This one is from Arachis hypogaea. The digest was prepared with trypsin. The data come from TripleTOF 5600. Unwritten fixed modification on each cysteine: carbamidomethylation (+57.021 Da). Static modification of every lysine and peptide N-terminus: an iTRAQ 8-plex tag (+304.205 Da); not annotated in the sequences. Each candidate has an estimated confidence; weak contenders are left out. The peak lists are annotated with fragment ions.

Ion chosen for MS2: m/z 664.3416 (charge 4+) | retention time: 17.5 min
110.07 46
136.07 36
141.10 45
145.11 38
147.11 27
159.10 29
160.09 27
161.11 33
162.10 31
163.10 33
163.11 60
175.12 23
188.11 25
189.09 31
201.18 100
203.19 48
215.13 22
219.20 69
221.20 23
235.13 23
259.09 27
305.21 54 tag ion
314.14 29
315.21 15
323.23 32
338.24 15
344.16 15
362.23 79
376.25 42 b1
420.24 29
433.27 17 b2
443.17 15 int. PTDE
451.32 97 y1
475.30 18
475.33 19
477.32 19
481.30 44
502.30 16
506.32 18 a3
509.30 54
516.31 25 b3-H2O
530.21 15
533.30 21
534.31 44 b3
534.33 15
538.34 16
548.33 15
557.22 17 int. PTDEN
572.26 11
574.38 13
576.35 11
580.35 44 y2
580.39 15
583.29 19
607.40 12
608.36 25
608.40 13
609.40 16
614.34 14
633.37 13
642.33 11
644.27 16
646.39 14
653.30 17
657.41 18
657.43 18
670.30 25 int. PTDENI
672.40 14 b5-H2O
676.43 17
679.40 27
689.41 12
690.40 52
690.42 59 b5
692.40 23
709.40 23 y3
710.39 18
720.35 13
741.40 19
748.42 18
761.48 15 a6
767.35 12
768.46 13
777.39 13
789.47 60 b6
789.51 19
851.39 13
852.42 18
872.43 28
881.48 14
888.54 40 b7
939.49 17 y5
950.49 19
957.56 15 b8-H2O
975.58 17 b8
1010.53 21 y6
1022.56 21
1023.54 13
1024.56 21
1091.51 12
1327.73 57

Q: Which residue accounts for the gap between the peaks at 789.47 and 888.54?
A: Measured gap 99.07 versus residue mass 99.07: a match to valine (V).

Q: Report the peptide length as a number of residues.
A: It has 20 residues.

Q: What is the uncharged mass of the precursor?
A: Evaluating 4 × (m/z − 1.00728) gives 2653.337 Da.

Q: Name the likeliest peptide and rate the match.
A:
* AGTVGVVSPTDENIATEEEK [confident, 99%]

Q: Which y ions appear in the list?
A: y1, y2, y3, y5 and y6.